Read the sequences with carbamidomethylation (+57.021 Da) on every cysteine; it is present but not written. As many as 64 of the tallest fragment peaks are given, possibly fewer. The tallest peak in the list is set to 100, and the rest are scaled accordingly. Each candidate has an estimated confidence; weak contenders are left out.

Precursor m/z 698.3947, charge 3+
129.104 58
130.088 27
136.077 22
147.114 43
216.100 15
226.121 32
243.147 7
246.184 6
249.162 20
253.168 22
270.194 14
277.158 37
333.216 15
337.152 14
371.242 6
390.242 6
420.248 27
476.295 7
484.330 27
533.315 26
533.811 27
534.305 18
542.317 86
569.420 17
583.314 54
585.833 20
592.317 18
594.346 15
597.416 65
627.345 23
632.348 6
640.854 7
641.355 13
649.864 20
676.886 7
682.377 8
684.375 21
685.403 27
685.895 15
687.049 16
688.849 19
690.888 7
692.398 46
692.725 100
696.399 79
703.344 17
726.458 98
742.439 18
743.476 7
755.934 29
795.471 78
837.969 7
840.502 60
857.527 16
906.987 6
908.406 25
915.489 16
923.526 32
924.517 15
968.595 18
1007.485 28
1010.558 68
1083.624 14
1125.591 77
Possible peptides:
- IRTLLENKDSQVIYSSVK (very high)
PTMs: none; Molecular formula: C92H157N25O30; Explained intensity: 82%; Bond coverage: 16 of 17; Source protein: Fc receptor-like protein 2 (FCRL2, Q96LA5); Protein positions: 489-506; Taxon: Homo sapiens; Residues the ladder does not order: I1-R2
Marked peaks: 147.11 (y1) | 246.18 (y2) | 333.22 (y3) | 420.25 (y4) | 583.31 (y5) | 696.40 (y6) | 795.47 (y7) | 923.53 (y8) | 1010.56 (y9) | 1125.59 (y10) | 627.35 (y11++) | 684.38 (y12++) | 270.19 (b2) | 371.24 (b3) | 484.33 (b4) | 597.42 (b5) | 726.46 (b6) | 840.50 (b7) | 968.60 (b8) | 1083.62 (b9) | 542.32 (b9++) | 585.83 (b10++) | 649.86 (b11++) | 755.93 (b13++) | 924.52 (b16++) | 129.10 (y1-H2O) | 130.09 (y1-NH3) | 253.17 (b2-NH3) | 476.30 (b8-NH3++) | 533.32 (b9-H2O++) | 533.81 (b9-NH3++) | 640.85 (b11-H2O++) | 641.36 (b11-NH3++) | 690.89 (b12-NH3++) | 915.49 (b16-H2O++) | 569.42 (a5) | 692.40 (precursor-H2O+++) | 692.73 (precursor-NH3+++) | 216.10 (SQ internal) | 243.15 (NK internal) | 249.16 (IY-CO internal) | 277.16 (IY internal) | 136.08 (imm(Y))

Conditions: Source species: Homo sapiens. Fragmentation method: HCD.